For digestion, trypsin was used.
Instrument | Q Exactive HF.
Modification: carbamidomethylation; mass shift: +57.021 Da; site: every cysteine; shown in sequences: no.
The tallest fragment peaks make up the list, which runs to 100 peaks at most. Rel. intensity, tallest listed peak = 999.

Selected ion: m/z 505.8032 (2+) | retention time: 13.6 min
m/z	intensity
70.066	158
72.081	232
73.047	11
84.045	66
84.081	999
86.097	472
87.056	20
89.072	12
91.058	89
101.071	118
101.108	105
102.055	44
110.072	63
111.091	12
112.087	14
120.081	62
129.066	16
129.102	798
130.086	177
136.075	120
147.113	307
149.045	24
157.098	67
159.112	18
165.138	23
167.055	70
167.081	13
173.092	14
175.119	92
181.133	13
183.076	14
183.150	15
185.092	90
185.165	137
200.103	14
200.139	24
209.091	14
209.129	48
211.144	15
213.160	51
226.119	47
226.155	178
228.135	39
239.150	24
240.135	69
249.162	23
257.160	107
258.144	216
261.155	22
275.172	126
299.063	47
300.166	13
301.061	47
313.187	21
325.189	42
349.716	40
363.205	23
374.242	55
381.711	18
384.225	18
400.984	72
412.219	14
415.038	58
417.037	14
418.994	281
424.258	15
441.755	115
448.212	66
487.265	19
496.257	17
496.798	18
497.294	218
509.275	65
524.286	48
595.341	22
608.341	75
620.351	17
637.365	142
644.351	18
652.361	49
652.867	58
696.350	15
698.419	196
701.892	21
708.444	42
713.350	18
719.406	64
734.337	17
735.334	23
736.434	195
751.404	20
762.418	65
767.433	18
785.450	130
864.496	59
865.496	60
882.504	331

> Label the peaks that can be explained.
84.08: immonium K-NH3
129.10: y1-H2O
86.10: immonium L/I
882.50: y8
147.11: y1
72.08: immonium V
497.29: prec-NH3^2+
258.14: y2-NH3
698.42: y6
736.43: b7
226.16: b2
130.09: y1-NH3
70.07: immonium P
637.37: b6
185.17: internal LV-CO
785.45: y7
275.17: y2
101.07: immonium Q
441.76: y8^2+
257.16: y2-H2O
101.11: a1
185.09: internal PS
608.34: internal PSPNLV
157.10: internal PS-CO
84.05: immonium Q-NH3
509.28: internal PSPNL
719.41: b7-NH3
865.50: b8 isotope
864.50: b8
374.24: y3
213.16: internal LV
209.13: b2-NH3
524.29: b5
708.44: a7
325.19: internal PNL
349.72: y6^2+
228.14: internal NL
200.14: internal NL-CO
313.19: b3
87.06: immonium N
496.80: prec-H2O^2+
767.43: y7-H2O
384.23: y7-H2O^2+
424.26: internal PNLV
412.22: internal SPNL
167.08: internal PS-H2O

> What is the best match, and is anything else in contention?
KPSPNLVQK [secure, 99%]

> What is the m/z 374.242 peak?
Ion y3 is the peak at m/z 374.242: the last 3 residues (VQK), charge 1+.

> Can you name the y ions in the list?
y1, y2, y3, y6, y7 and y8.

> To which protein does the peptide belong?
Fatty acid desaturase domain-containing protein (100114730, A0A7M7T994), residues 317 to 325.

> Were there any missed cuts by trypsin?
No missed cleavages.